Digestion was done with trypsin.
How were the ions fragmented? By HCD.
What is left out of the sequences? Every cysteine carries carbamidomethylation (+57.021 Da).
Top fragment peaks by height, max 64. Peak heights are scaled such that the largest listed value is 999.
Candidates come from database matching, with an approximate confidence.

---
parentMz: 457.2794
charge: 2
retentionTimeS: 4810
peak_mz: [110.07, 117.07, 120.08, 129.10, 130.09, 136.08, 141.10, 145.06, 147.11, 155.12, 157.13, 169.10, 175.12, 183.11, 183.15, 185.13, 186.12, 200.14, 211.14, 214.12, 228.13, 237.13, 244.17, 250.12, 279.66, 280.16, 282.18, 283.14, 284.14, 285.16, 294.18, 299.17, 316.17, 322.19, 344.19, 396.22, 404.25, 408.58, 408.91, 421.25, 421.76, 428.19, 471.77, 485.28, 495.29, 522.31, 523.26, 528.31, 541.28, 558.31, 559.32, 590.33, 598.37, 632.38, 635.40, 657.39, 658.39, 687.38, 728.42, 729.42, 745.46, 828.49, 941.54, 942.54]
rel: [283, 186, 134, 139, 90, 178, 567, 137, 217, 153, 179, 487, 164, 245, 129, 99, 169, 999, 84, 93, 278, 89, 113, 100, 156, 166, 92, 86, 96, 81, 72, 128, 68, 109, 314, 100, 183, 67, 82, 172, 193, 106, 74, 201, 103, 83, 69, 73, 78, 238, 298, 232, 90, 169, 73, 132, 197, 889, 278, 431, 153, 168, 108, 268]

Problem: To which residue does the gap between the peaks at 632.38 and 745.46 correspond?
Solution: Subtraction gives 113.08, which matches the residue mass of leucine or isoleucine (L/I) (113.08).

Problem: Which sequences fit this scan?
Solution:
  APIIQFPK	98%

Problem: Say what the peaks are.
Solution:
120.08	imm(F)
129.10	y1-H2O
130.09	y1-NH3
141.10	a2
147.11	y1
169.10	b2
244.17	y2
282.18	b3
421.76	y7++
632.38	y5
745.46	y6
Likely interfering peptide: GSPAINVAVHVFR, 3+, precursor 456.26. Ions: b2 145.06, y1 175.12, y2 322.19, y3 421.25, y4 558.31, y5 657.39, y6 728.42, y8 941.54